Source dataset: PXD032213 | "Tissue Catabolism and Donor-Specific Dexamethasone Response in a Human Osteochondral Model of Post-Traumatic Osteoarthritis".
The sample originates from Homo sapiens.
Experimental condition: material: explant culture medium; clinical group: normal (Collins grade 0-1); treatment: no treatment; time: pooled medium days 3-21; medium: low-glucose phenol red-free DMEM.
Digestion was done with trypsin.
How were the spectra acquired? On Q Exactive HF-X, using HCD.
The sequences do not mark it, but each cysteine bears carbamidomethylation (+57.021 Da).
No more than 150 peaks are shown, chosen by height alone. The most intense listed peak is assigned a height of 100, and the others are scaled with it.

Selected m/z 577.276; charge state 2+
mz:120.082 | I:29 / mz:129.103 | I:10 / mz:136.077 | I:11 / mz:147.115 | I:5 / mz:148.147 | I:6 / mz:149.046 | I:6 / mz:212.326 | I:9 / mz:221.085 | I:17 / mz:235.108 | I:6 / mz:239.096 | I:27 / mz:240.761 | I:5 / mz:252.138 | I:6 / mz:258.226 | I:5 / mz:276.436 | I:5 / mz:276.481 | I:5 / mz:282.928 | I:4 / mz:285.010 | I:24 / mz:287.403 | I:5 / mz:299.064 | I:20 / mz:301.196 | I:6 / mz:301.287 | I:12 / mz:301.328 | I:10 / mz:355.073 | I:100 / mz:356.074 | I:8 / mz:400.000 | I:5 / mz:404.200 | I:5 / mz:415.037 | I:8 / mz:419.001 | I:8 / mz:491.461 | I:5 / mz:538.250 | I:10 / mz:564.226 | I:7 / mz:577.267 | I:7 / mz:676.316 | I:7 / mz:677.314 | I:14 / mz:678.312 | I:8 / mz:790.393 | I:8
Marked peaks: 147.115 y1+; 404.200 y3+; 564.226 y4+; 677.314 y5+; 790.393 y6+; 235.108 b2+; 129.103 y1-H2O+; 577.267 precursor++; 120.082 F immonium; 678.312 y5+ iso1
Suggested sequence: FSELLCCPK
Estimated probability: 95%
Modified residues: only the fixed ones; Formula: C50H80N12O15S2; Explained intensity: 23%; Protein's organism: Homo sapiens; Specificity: one end was not made by the enzyme; Order not fixed by the main ion series: F1-S2, C7-P8